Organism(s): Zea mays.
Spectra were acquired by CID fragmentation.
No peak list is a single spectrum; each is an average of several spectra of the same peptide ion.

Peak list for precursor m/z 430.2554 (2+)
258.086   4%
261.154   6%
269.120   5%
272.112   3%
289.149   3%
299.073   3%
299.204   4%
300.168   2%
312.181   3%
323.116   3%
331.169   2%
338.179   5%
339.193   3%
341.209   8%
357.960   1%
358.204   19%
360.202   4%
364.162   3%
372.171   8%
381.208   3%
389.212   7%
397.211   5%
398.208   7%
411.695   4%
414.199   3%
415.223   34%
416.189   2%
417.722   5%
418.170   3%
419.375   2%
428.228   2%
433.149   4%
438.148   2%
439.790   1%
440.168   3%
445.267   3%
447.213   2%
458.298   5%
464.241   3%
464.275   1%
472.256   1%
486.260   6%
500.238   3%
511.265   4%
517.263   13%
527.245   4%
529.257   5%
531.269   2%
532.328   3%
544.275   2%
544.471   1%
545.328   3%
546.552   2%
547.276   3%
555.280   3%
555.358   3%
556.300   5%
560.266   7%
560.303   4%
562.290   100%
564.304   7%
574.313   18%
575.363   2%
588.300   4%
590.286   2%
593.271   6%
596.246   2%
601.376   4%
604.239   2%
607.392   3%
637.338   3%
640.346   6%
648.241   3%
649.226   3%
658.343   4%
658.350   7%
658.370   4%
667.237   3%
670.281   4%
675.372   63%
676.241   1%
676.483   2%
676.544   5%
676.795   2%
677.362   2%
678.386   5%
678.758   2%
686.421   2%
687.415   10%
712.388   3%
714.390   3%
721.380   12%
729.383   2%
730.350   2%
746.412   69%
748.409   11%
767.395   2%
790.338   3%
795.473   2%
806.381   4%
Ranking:
1) LAIFGPNK (prob. 99%)
Cleavages seen: 6 of 7 | Order not fixed by the main ion series: N7-K8
Ions assigned: y2 = 261.15, int GPN = 269.12, y3 = 358.20, int AIFG = 389.21, y4-H2O = 397.21, y4 = 415.22, int FGPN = 416.19, b4 = 445.27, y5 = 562.29, y6-NH3 = 658.35, y6 = 675.37, y7-NH3 = 729.38, y7 = 746.41